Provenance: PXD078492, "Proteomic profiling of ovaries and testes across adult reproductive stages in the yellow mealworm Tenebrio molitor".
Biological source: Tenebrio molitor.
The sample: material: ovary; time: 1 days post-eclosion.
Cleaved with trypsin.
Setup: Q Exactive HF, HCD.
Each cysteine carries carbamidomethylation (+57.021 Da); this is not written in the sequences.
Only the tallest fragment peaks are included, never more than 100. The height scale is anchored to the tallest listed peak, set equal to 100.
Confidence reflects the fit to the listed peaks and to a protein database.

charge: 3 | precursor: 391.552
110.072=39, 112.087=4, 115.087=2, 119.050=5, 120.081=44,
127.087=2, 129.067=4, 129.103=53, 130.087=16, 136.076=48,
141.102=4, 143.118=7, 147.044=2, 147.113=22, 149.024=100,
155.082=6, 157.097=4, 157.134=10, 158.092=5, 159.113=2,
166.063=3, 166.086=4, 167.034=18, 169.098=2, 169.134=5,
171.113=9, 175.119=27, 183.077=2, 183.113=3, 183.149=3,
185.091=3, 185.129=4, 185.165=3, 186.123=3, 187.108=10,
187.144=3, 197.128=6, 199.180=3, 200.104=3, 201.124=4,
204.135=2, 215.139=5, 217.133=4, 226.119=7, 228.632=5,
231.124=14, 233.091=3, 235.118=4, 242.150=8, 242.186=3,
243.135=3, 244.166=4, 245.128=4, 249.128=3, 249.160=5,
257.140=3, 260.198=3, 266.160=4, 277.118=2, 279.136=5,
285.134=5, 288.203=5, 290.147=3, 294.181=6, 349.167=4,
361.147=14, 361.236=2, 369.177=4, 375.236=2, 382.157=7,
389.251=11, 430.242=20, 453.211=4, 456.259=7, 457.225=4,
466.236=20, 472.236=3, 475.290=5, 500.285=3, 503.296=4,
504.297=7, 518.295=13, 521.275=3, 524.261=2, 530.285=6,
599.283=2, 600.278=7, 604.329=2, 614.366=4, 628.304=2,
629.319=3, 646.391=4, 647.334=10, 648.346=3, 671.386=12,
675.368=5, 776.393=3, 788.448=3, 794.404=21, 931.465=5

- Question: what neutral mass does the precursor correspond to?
  It is 1171.634 Da, since (m/z − 1.00728) × 3 gives that value.

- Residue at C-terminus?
  R, arginine.

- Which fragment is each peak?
  110.072,imm H
112.087,imm R-NH3
120.081,imm F
158.092,y1-NH3
175.119,y1
186.123,y3-H2O++
242.186,b2
288.203,y2
361.236,b3-H2O
389.251,y3
466.236,y7++
500.285,y4-H2O
518.295,y4
521.275,y8-H2O++
530.285,y8++
647.334,y5
776.393,y6-H2O
794.404,y6
931.465,y7

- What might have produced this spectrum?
  IKHFEETLR
How sure: 99%

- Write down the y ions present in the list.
  y1, y2, y3, y4, y5, y6, y7 and y8.

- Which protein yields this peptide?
  Apolipophorin (GEV33_014302, A0A8J6LD42), residues 787 to 795.

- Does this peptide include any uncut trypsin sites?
  Yes: after K2 (1 in all).